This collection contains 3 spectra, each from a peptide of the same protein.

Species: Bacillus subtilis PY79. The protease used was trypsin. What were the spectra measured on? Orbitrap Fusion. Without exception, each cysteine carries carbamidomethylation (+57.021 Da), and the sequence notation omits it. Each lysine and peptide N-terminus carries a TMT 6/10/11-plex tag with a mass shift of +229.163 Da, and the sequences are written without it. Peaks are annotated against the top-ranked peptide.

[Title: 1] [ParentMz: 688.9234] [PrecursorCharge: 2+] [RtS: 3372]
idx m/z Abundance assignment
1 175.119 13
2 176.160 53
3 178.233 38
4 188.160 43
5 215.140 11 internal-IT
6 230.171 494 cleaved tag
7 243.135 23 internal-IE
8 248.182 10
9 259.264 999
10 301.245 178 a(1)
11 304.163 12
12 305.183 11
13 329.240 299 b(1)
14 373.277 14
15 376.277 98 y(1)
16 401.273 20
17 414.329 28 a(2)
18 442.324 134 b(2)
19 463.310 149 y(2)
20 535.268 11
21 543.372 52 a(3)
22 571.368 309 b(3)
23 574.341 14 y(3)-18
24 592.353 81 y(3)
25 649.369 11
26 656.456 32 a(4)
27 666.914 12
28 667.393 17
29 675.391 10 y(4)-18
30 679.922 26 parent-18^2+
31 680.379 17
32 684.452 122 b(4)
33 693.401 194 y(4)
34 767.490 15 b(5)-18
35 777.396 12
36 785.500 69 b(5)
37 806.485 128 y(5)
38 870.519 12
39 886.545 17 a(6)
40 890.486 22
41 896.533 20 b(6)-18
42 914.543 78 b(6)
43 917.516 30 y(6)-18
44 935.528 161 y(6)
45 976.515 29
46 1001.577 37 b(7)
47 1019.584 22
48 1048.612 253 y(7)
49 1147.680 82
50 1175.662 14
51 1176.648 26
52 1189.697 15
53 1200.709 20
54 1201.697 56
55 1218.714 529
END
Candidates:
- VIEITESK 99%

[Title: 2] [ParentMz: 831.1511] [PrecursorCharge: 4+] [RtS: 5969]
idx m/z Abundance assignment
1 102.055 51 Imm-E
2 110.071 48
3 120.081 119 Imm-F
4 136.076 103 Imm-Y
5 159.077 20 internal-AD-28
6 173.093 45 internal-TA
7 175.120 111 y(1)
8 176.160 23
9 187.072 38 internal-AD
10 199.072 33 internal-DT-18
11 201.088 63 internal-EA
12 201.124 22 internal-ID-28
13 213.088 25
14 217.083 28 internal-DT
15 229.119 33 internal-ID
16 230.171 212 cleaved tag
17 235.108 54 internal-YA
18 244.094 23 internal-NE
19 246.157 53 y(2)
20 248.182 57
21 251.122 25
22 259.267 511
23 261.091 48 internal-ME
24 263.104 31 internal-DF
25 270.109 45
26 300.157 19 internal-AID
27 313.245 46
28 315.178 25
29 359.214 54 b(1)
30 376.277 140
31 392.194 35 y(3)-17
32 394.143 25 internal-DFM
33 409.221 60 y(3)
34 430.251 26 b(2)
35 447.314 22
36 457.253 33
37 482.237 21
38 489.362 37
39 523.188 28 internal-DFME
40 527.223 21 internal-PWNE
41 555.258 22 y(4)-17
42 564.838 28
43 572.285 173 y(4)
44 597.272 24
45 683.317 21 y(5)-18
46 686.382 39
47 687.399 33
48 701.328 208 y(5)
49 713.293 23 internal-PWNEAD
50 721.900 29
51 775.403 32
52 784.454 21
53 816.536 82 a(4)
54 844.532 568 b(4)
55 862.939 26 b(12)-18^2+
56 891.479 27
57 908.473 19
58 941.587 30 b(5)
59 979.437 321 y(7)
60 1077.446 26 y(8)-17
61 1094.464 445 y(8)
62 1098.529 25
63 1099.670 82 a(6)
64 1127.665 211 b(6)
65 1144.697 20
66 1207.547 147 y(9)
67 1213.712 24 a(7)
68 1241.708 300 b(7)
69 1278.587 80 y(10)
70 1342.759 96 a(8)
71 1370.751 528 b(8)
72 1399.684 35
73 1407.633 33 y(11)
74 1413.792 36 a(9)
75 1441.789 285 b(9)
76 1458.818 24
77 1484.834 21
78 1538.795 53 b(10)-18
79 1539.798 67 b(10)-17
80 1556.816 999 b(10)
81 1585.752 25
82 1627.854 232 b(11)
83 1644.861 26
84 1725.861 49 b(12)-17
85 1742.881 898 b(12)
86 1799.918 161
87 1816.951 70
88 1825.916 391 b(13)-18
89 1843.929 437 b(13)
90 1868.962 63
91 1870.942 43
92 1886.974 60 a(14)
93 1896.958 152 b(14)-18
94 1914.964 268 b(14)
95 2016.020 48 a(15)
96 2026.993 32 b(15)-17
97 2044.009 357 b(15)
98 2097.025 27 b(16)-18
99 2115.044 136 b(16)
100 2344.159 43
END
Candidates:
- EAGKPWNEADADTAEAIDFMEYYAR 99%

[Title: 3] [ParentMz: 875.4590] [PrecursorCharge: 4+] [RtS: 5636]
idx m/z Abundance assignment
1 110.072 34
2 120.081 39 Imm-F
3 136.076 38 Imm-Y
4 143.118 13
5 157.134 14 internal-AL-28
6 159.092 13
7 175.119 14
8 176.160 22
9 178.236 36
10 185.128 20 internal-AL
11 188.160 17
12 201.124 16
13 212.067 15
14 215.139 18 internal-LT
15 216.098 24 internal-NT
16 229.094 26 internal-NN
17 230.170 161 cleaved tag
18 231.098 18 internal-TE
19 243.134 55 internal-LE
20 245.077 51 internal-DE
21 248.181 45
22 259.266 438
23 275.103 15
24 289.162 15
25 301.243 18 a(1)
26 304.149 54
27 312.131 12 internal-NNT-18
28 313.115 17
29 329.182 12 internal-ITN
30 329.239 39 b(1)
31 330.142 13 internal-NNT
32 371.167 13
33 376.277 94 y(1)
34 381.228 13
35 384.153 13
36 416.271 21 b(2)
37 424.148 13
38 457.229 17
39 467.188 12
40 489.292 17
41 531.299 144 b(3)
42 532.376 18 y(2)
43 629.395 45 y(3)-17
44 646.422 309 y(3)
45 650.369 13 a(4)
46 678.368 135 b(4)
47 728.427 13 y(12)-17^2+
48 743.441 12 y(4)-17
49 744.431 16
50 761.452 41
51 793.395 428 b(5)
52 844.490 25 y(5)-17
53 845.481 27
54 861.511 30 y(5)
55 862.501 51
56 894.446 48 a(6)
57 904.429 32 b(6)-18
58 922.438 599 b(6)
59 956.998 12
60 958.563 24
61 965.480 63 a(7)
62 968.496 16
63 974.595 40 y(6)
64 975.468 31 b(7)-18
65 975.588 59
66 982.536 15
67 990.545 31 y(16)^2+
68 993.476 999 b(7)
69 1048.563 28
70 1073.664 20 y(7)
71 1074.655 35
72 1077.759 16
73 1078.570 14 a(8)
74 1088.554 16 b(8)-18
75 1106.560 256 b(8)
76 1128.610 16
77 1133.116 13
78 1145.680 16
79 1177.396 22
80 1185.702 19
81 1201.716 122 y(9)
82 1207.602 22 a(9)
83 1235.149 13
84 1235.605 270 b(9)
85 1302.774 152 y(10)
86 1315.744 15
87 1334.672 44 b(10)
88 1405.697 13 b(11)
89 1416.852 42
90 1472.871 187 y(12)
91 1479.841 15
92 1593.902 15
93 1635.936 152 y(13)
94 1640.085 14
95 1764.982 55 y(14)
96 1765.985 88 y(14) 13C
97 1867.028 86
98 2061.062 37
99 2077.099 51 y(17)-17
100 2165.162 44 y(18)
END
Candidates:
- VSDFDEALEVANNTEYGLTGAVITNNRK 99%

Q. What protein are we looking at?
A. 1-pyrroline-5-carboxylate dehydrogenase 2 (putC, P94391).

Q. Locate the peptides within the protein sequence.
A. EAGKPWNEADADTAEAIDFMEYYAR (122-146), VIEITESK (340-347), VSDFDEALEVANNTEYGLTGAVITNNRK (427-454).

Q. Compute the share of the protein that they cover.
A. The coverage comes to 61 of 515 residues, or 12%.